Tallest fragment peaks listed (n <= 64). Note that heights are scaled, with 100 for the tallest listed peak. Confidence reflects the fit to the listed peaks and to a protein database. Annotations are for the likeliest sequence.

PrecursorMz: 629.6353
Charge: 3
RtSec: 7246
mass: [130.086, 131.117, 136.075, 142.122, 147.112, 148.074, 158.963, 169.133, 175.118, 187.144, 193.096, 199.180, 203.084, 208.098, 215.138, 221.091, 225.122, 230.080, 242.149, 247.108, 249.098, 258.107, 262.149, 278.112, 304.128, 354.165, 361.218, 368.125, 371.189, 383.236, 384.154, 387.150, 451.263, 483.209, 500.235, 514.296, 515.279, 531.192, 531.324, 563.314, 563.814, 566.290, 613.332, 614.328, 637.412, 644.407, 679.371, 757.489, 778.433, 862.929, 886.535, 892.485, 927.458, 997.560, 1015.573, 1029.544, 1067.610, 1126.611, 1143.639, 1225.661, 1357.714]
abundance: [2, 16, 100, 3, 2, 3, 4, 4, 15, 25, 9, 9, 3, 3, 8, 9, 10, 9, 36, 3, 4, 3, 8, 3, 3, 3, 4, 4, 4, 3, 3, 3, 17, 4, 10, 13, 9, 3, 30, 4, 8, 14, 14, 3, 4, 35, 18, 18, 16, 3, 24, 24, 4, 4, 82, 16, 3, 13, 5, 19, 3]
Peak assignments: 175.12 (y1), 451.26 (y3), 566.29 (y4), 679.37 (y5), 778.43 (y6), 892.49 (y7), 1029.54 (y8), 515.28 (y8 2+), 1225.66 (y10), 613.33 (y10 2+), 221.09 (b2), 384.15 (b3), 531.19 (b4), 203.08 (b2-H2O), 193.10 (a2), 368.13 (int(GYM[+15.9949])), 136.08 (imm(Y))
Candidate peptides:
1. YGYM[+15.9949]MPVHNVIDIYR	more likely than not
2. YGYMM[+15.9949]PVHNVIDIYR	less likely
Protein match: Uncharacterized endoplasmic reticulum membrane protein YJR015W (YJR015W, P47090); Protein positions: 445-459; Taxon: Saccharomyces cerevisiae; Measured neutral mass: 1885.884 Da

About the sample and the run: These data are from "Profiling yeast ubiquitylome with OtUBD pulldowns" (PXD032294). This one is from Saccharomyces cerevisiae. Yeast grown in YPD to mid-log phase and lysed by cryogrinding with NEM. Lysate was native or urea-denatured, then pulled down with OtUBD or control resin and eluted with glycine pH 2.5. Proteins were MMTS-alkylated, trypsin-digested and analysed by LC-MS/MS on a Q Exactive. Sample details: material: whole cell lysate, affinity pulldown eluate; medium: YPD; time: mid-exponential phase. Proteins were subjected to digestion with trypsin. For these measurements the instrument was Q Exactive.